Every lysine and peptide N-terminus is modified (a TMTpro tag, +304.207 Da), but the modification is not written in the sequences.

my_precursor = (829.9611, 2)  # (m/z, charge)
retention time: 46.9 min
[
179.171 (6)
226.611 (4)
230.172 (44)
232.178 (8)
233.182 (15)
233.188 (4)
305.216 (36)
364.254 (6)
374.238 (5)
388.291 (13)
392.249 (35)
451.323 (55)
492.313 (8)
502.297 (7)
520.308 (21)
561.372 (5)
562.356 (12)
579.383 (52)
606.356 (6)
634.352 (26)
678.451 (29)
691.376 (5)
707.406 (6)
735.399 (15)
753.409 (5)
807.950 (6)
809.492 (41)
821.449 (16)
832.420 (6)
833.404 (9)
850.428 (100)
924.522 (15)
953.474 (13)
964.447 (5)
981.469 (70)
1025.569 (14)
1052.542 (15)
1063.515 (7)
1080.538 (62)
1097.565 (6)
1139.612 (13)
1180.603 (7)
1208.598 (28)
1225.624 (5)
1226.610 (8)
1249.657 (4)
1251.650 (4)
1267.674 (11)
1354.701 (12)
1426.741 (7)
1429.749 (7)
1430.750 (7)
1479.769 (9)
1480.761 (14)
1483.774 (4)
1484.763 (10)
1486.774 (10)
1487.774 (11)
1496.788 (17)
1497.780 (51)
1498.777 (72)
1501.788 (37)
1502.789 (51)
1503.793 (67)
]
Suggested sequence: SQNTDMVQK, probability 99%
Modifications: only the fixed ones; Calculated mass: 1657.8955 Da; Precursor error: +7.3 ppm; Bonds covered: 8 of 8; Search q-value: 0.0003; From protein: Clathrin interactor 1 (Clint1, Q99KN9); Residues whose order the peaks leave open: none
Fragment assignments: 305.22 is whole tag | 364.25 is a1 | 392.25 is b1 | 451.32 is y1 | 492.31 is a2 | 502.30 is b2-18 | 520.31 is b2 | 561.37 is y2-18 | 562.36 is y2-17 | 579.38 is y2 | 606.36 is a3 | 634.35 is b3 | 678.45 is y3 | 707.41 is a4 | 735.40 is b4 | 809.49 is y4 | 821.45 is precursor-17^2+ | 832.42 is b5-18 | 833.40 is b5-17 | 850.43 is b5 | 924.52 is y5 | 953.47 is a6 | 964.45 is b6-17 | 981.47 is b6 | 1025.57 is y6 | 1052.54 is a7 | 1063.52 is b7-17 | 1080.54 is b7 | 1139.61 is y7 | 1180.60 is a8 | 1208.60 is b8 | 1249.66 is y8-18 | 1267.67 is y8

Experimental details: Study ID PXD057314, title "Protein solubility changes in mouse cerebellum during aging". The sample originates from Mus musculus. Sample conditions: run type: fraction series; material: cerebellum; fraction: 64. Protease: trypsin. The spectra come from Orbitrap Exploris 480, and fragmentation was by HCD.